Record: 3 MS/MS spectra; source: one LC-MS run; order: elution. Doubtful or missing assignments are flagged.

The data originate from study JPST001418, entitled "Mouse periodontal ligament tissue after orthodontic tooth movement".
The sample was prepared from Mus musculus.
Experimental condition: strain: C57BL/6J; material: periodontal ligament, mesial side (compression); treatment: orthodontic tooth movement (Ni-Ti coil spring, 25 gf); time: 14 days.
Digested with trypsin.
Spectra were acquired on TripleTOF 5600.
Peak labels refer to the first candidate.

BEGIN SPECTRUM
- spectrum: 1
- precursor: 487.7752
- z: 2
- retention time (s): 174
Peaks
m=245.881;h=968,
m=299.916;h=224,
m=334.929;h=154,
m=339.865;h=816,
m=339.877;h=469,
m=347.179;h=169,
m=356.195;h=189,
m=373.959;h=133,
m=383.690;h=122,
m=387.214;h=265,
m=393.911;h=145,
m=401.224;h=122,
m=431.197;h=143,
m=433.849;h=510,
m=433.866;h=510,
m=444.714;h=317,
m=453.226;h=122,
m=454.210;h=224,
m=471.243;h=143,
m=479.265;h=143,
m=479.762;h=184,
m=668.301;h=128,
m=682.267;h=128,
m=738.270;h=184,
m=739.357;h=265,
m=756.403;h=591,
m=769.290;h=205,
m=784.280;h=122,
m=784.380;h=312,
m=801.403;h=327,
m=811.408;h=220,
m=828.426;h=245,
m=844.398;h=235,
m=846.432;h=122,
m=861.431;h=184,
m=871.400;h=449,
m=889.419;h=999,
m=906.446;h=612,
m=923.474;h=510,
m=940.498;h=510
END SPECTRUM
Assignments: no assignments
First choice: not identified
Precursor neutral mass: 973.536 Da

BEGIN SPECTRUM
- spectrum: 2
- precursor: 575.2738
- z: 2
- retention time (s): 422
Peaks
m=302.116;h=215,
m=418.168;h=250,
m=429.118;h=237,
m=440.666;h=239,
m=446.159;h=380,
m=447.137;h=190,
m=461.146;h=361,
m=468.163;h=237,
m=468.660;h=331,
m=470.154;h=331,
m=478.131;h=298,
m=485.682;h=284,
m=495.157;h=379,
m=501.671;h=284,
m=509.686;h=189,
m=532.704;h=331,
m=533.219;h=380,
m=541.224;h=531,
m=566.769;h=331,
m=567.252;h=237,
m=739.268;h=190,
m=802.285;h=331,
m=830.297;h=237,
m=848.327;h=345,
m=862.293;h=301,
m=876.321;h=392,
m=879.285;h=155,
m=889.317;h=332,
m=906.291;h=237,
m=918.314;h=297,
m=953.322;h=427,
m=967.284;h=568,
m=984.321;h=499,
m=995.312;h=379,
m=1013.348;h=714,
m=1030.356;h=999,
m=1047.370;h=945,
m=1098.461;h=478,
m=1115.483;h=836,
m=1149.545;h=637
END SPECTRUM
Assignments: no assignments
First choice: not identified
Precursor neutral mass: 1148.533 Da

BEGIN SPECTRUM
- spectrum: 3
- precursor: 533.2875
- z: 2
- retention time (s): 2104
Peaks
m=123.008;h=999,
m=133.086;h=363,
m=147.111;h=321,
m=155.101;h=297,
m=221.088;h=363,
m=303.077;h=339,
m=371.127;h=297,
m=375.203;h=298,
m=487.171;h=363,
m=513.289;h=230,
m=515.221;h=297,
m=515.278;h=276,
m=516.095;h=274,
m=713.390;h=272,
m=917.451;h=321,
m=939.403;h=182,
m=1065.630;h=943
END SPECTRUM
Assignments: no assignments
First choice: no confident match
Precursor neutral mass: 1064.560 Da